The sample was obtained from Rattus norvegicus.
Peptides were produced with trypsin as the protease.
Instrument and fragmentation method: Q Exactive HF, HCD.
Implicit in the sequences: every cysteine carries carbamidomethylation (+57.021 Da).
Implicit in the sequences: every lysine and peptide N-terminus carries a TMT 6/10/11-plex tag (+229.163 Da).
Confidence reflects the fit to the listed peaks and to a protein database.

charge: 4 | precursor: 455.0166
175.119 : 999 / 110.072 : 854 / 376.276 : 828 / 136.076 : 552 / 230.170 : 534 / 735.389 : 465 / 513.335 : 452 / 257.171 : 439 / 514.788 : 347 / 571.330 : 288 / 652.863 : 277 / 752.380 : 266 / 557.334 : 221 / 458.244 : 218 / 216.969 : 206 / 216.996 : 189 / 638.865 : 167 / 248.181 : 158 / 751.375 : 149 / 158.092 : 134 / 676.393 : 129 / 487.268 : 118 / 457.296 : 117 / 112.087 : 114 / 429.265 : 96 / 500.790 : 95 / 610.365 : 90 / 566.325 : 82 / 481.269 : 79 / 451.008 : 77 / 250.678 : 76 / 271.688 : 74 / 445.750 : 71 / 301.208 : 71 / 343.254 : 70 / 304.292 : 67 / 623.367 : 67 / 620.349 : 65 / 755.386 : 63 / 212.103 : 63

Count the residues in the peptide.
Residue count: 10.

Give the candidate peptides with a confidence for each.
RRDEELIYHK
Chance of being right: 0.99

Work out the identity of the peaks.
376.276 is y_1, 513.335 is y_2, 257.171 is y_2^2, 676.393 is y_3, 271.688 is b_2^2, 458.244 is b_5^2, 514.788 is b_6^2, 571.330 is b_7^2, 652.863 is b_8^2, 481.269 is b_9^3, 110.072 is imm. H, 112.087 is imm. R-NH3, 136.076 is imm. Y, 230.170 is tag ion

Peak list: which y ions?
y1, y2 and y3.